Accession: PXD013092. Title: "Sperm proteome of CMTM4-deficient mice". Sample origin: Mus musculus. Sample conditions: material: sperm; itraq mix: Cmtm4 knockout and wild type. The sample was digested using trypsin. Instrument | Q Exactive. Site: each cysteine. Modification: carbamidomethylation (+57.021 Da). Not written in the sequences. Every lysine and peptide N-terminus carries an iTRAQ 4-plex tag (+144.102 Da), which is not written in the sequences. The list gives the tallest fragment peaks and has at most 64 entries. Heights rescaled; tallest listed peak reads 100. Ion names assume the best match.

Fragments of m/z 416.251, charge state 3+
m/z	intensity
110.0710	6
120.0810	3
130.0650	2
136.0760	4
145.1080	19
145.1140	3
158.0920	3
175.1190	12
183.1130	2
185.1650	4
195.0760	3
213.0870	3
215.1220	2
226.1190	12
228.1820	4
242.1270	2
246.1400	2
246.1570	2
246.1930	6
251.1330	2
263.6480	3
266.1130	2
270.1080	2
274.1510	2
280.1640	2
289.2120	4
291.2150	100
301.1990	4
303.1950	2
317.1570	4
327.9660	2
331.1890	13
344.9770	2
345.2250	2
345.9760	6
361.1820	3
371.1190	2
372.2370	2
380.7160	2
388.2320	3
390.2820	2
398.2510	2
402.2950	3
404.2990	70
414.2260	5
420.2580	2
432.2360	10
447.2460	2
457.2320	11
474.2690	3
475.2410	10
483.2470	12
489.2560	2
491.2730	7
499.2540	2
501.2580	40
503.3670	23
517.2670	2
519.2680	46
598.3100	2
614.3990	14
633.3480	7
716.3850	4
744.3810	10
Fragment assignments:
* 291.2150 = y1+ +K
* 404.2990 = y2+ +I
* 503.3670 = y3+ +V
* 331.1890 = b1+ +W
* 432.2360 = b2+ +T
* 519.2680 = b3+ +S
* 744.3810 = b5+ +PQ
* 614.3990 = y4-NH3+
* 414.2260 = b2-H2O+
* 501.2580 = b3-H2O+
* 598.3100 = b4-H2O+
* 303.1950 = a1+
* 491.2730 = a3+
* 716.3850 = a5+
* 226.1190 = int. PQ
* 145.1080 = whole tag
Peptide call: WTSPQVIK
Est. probability: 99%
Alternatives: none in contention
Modified residues: only the fixed ones; Formula: C53[13C]6H95N13[15N]2O14; Theoretical neutral mass: 1245.7325 Da; Bonds covered: 6 of 7; From protein: Delta-1-pyrroline-5-carboxylate dehydrogenase, mitochondrial (Aldh4a1, Q8CHT0); Position in protein: 540-547; Stretches of unproven order: P4-Q5